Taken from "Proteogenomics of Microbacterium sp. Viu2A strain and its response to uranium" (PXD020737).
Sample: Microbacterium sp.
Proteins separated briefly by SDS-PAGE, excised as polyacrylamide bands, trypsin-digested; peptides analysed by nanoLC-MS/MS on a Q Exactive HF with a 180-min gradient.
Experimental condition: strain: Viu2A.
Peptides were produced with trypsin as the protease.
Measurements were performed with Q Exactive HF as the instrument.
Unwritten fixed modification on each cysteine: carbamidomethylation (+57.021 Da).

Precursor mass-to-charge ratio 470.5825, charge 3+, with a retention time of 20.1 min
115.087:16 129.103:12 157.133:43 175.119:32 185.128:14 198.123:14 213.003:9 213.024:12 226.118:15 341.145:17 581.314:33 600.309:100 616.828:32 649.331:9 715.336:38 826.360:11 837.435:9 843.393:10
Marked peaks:
600.31  y(6)
715.34  y(7)
185.13  b(2)
157.13  a(2)
First choice: LAALATPGDDPAARA
Est. probability: 60%
Other contenders: none close
Measured neutral mass: 1408.726 Da